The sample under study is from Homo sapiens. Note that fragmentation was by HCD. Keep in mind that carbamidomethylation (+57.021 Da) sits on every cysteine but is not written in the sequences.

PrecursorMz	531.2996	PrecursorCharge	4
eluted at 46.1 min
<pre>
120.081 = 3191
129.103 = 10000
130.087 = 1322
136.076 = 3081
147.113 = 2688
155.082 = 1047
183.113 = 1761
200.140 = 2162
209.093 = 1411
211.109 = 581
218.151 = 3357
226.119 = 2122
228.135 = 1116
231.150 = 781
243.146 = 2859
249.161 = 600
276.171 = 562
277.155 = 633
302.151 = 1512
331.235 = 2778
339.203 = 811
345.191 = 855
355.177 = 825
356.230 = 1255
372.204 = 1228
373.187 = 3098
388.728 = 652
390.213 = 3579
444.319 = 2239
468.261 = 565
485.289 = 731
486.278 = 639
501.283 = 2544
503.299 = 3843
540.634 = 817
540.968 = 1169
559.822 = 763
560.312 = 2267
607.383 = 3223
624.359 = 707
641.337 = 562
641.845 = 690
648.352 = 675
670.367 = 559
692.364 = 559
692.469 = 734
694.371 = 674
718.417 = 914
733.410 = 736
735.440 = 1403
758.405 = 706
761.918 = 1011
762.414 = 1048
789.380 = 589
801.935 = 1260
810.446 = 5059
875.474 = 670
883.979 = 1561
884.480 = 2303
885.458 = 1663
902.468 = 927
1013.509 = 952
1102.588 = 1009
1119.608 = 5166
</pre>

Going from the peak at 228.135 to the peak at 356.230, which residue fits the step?
The residue matching the gap of 128.095 is lysine (K), residue mass 128.095.

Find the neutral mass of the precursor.
Using (m/z − 1.00728) × 4, the mass is 2121.169 Da.

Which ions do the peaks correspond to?
147.113: y1 | 218.151: y2 | 331.235: y3 | 444.319: y4 | 607.383: y5 | 735.440: y6 | 1119.608: y10 | 560.312: y10++ | 624.359: y11++ | 733.410: y13++ | 761.918: y14++ | 810.446: y15++ | 540.634: y15+++ | 883.979: y16++ | 670.367: y18+++ | 228.135: b2 | 356.230: b3 | 503.299: b4 | 875.474: b8 | 694.371: b13++ | 758.405: b14++ | 129.103: y1-H2O | 130.087: y1-NH3 | 718.417: y6-NH3 | 1102.588: y10-NH3 | 801.935: y15-NH3++ | 211.109: b2-NH3 | 339.203: b3-NH3 | 485.289: b4-H2O | 486.278: b4-NH3 | 243.146: b4-H2O++ | 200.140: a2 | 155.082: int. PG | 249.161: int. YL-CO | 276.171: int. KF | 277.155: int. YL | 302.151: int. FPG | 373.187: int. PGFA | 390.213: int. NKF | 501.283: int. PGFAK | 120.081: immonium F | 136.076: immonium Y | 540.968: y15+++ isotope | 762.414: y14++ isotope | 884.480: y16++ isotope

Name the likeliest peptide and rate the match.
{"LNKFPGFAKPGTEQYLLAK": "99%"}

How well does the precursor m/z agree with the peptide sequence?
The error is +3.3 ppm, given a calculated m/z of 531.2978.

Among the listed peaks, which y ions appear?
y1, y2, y3, y4, y5, y6, y10, y11, y13, y14, y15, y16 and y18.

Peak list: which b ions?
b2, b3, b4, b8, b13 and b14.